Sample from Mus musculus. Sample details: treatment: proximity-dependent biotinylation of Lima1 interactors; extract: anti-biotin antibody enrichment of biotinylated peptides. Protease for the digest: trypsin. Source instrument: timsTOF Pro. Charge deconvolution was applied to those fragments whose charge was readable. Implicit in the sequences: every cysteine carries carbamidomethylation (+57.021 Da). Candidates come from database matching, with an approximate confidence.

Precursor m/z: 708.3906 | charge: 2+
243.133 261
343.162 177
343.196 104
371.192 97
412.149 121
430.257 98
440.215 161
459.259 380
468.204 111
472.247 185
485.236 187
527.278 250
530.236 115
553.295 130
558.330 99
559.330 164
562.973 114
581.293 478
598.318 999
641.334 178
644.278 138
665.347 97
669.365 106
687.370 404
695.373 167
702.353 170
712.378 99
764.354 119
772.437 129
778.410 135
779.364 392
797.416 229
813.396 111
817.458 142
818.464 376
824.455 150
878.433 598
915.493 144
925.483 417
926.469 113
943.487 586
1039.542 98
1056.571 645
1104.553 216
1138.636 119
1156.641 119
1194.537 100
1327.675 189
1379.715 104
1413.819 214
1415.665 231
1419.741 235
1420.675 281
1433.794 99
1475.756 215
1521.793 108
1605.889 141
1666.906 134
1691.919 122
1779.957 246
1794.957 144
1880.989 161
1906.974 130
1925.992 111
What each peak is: 818.464 = y7; 371.192 = b4; 485.236 = b5 +N; 598.318 = b6 +L; 695.373 = b7 +P; 943.487 = b9 +TF; 1056.571 = b10 +L; 243.133 = y2-18; 468.204 = b5-17; 581.293 = b6-17; 778.410 = b8-18; 925.483 = b9-18; 926.469 = b9-17; 1039.542 = b10-17; 343.196 = a4; 915.493 = a9; 343.162 = internal VEN; 459.259 = internal LPTF; 558.330 = internal PTFLV; 687.370 = internal PTFLVE
Sequences that fit:
1. AAVENLPTFLVEL - 99%
Molecular formula: C66H106N14O20
Calculated mass: 1414.7708 Da
Bond coverage: 6 of 12
From protein: Importin subunit beta-1 (Kpnb1, P70168)
Location: 28-40
Organism: Mus musculus
Observed mass: 1414.767 Da
Termini: one end was not made by the enzyme